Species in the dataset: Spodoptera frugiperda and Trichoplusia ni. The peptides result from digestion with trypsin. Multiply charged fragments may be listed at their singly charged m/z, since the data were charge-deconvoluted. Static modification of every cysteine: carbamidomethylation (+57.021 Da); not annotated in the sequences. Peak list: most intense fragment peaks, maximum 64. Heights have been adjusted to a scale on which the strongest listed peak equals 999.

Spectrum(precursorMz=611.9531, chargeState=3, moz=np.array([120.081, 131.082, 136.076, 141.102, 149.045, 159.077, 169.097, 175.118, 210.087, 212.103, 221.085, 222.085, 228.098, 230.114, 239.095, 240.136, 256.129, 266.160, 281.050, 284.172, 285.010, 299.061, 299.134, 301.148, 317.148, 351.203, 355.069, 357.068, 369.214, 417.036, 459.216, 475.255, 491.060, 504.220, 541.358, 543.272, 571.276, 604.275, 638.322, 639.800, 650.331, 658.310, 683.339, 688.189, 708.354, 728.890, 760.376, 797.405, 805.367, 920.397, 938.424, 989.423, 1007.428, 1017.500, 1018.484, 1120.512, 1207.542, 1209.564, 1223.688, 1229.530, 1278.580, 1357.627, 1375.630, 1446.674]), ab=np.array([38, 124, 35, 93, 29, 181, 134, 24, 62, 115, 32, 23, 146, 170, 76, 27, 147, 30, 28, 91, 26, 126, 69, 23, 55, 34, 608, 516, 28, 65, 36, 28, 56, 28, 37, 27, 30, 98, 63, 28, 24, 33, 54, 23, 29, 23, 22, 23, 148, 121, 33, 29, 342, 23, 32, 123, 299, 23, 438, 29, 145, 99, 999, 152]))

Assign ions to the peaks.
y2 +HK	284.172
y4 +MQ	543.272
y6 +FD	805.367
y7 +D	920.397
y8 +S	1007.428
y8++	504.220
y9 +L	1120.512
y10 +S	1207.542
y10++	604.275
y11 +A	1278.580
y11++	639.800
y12 +P	1375.630
y13 +A	1446.674
b2 +AS	159.077
b4 +SA	317.148
b6 +AA	459.216
y2-H2O	266.160
y8-H2O	989.423
y12-H2O	1357.627
b3-H2O	228.098
b4-H2O	299.134
a2	131.082
AP-CO internal	141.102
AP internal	169.097
SAA-H2O internal	212.103
SAA internal	230.114
AAP internal	240.136
PAS internal	256.129
PASL internal	369.214
PASLSD internal	571.276
immonium F	120.081

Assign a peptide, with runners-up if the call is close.
ASSAAAPASLSDFDMQHK 99%

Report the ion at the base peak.
Identity of m/z 1375.630: y12 - the last 12 residues (PASLSDFDMQHK), charge 1+.

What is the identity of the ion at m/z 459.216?
m/z 459.216, ion b6, the first 6 residues (ASSAAA), charge 1+.

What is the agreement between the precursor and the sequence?
The m/z calculates to 611.9527, so the error is +0.6 ppm.

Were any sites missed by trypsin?
Zero.